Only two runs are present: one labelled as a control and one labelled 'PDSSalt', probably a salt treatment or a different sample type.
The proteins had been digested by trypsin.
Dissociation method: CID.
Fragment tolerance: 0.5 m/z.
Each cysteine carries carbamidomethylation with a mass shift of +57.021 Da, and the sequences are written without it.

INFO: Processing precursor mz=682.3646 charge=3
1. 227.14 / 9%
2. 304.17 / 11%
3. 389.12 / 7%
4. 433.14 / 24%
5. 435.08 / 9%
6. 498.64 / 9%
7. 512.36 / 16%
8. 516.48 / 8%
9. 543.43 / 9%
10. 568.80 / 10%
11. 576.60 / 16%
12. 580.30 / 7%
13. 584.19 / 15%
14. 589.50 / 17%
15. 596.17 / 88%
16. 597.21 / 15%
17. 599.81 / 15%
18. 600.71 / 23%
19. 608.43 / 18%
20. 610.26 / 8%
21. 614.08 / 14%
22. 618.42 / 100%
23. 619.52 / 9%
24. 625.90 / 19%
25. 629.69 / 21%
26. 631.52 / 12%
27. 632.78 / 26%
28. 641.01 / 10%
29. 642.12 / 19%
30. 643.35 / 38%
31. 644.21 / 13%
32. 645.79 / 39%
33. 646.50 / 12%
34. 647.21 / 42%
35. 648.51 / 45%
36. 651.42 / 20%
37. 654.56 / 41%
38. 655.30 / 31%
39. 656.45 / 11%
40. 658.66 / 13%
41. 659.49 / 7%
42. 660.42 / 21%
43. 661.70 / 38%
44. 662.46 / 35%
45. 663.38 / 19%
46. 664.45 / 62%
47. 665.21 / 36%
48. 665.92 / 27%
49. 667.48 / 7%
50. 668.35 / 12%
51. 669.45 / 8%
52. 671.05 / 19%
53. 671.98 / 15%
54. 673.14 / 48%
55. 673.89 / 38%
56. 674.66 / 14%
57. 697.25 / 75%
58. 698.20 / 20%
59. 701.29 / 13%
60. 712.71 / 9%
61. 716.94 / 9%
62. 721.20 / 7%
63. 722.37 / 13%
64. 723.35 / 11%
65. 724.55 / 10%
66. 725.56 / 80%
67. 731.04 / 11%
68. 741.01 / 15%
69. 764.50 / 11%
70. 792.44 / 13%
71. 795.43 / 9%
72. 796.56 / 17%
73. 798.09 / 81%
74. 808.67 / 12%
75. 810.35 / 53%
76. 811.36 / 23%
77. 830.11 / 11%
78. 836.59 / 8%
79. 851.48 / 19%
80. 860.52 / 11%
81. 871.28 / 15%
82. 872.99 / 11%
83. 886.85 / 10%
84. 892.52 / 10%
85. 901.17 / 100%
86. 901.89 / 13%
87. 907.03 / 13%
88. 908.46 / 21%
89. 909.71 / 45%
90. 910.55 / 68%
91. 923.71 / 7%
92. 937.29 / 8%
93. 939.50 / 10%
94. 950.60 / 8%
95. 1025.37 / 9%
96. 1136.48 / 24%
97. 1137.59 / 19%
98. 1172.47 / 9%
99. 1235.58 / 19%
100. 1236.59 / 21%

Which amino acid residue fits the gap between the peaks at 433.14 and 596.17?
The separation is 163.03, consistent with tyrosine (Y) at residue mass 163.06.

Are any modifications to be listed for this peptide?
No, none.

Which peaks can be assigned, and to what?
304.17 y2, 433.14 y3, 596.17 y4, 697.25 y5, 810.35 y6, 625.90 y10^2, 661.70 y11^2, 860.52 y15^2, 909.71 y16^2, 227.14 b2, 795.43 b8, 908.46 b9, 1136.48 b11, 568.80 b11^2, 1235.58 b12, 618.42 b12^2, 725.56 b14^2, 798.09 b15-H2O^2, 597.21 y4+i, 698.20 y5+i, 811.36 y6+i

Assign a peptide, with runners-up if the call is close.
LIVADPDAILDVLTYEER
How sure: 0.99